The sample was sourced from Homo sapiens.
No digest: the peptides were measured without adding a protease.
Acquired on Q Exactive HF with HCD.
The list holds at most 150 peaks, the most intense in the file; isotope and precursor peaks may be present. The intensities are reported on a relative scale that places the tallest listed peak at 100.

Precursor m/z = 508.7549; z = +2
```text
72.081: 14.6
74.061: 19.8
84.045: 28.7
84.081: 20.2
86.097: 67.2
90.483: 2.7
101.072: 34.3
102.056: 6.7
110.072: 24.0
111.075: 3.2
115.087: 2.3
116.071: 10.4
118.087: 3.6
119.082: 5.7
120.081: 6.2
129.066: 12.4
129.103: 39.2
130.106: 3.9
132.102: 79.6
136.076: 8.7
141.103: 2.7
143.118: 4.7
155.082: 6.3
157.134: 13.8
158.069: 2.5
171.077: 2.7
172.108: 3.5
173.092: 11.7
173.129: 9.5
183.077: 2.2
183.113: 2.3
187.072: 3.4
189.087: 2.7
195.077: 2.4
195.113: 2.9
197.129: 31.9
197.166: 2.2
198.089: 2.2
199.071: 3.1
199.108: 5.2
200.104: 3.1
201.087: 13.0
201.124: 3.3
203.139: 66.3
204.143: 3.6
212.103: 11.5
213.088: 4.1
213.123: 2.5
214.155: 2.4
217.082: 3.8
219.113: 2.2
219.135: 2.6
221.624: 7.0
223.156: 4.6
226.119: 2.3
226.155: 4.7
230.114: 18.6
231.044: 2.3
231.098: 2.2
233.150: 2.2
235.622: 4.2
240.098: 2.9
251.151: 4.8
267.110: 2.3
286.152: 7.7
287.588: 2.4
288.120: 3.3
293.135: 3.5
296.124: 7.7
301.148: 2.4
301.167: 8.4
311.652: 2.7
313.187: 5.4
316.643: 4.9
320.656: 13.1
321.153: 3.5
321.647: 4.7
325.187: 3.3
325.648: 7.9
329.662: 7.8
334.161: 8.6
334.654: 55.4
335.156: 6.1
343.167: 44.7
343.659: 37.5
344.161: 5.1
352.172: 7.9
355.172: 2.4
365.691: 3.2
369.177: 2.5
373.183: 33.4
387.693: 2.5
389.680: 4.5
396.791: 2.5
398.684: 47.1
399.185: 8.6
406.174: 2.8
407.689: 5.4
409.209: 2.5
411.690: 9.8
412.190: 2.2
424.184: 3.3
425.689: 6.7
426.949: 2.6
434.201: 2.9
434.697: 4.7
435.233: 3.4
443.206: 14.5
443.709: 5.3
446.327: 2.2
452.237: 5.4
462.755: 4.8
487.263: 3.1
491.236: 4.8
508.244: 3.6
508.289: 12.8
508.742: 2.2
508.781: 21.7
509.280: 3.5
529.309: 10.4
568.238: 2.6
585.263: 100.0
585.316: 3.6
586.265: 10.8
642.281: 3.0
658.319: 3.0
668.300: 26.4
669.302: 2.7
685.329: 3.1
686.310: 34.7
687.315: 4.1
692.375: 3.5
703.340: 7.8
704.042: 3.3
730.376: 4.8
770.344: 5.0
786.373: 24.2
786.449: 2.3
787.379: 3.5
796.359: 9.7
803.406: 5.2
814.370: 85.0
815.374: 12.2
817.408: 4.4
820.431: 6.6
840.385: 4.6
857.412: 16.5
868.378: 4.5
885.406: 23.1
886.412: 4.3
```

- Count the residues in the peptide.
  A total of 9 residues.

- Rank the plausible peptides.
  RESPDTQAL (confident)

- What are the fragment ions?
  74.061 imm. T; 84.045 imm. E-H2O; 86.097 imm. L/I; 101.072 imm. Q; 102.056 imm. E; 132.102 y1; 172.108 internal QA-CO; 189.087 internal ES-CO; 199.071 internal ES-H2O; 200.104 internal QA; 203.139 y2; 204.143 y2 isotope; 212.103 internal TQ-H2O; 213.088 internal PD; 217.082 internal ES; 230.114 internal TQ; 235.622 b4++; 286.152 b2; 293.135 b5++; 301.148 internal TQA; 313.187 y3-H2O; 334.654 b6-H2O++; 335.156 b6-H2O++ isotope; 343.659 b6++; 344.161 b6++ isotope; 355.172 b3-H2O; 373.183 b3; 398.684 b7-H2O++; 399.185 b7-H2O++ isotope; 407.689 b7++; 434.201 b8-H2O++; 434.697 b8-NH3++; 443.206 b8++; 443.709 b8++ isotope; 568.238 b5-NH3; 585.263 b5; 586.265 b5 isotope; 658.319 a6; 668.300 b6-H2O; 669.302 b6-H2O isotope; 686.310 b6; 687.315 b6 isotope; 786.373 a7; 787.379 a7 isotope; 796.359 b7-H2O; 814.370 b7; 815.374 b7 isotope; 857.412 a8; 868.378 b8-NH3; 885.406 b8; 886.412 b8 isotope

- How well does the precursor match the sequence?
  theoretical_mz=508.7540; error=+1.8 ppm.

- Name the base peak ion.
  The ion observed at m/z 585.263 is b5. It represents the first 5 residues (RESPD), charge 1+.

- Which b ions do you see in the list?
  b2, b3, b4, b5, b6, b7 and b8.